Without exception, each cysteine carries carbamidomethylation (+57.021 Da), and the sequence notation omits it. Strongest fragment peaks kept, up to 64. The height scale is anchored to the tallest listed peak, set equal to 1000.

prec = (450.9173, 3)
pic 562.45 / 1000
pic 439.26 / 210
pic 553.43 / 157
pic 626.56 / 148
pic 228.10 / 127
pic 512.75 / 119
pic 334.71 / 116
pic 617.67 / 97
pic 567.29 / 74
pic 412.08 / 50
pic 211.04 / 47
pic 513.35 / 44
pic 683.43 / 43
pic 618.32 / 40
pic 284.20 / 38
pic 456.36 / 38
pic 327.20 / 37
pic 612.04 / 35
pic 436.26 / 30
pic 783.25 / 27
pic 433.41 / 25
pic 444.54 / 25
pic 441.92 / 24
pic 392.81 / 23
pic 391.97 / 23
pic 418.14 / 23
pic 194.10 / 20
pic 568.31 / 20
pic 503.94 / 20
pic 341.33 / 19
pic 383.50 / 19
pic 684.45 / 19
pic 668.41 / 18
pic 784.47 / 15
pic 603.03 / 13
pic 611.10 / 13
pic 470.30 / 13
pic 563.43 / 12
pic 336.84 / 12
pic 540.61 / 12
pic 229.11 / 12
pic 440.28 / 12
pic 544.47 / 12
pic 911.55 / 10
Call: VQVIKDTPEHGK (99%)
Modified residues: none
Formula: C59H99N17O19
Cleavages seen: 7 of 11
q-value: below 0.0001
Source protein: Probable malate:quinone oxidoreductase 2 (mqo2, P65424)
Position in protein: 398-409
Organism: Staphylococcus aureus
Neutral mass: 1349.730 Da
Stretches of unproven order: P8-K12
Peak identities:
211.04 → b2-NH3
228.10 → b2
284.20 → y5++
327.20 → b3
334.71 → y6++
456.36 → y8++
512.75 → y9++
553.43 → y10-H2O++
562.45 → y10++
567.29 → y5
617.67 → y11-H2O++ or y11-NH3++
626.56 → y11++
683.43 → b6
684.45 → b6 iso1
783.25 → y7

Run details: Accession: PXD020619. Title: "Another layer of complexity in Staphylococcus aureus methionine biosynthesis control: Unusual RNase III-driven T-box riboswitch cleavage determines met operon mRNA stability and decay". The material is from Staphylococcus aureus subsp. aureus str. Newman. Conditions of this sample: strain: Newman; material: cells; medium: chemically defined medium without methionine; treatment: methionine addition after methionine deprivation; dose: 10 mM methionine; time: 240 min after methionine addition; method: Orbitrap Elite, label-free. The digesting enzyme was trypsin. Fragmentation mode: CID. Expect fragment mass errors of up to 0.5 m/z.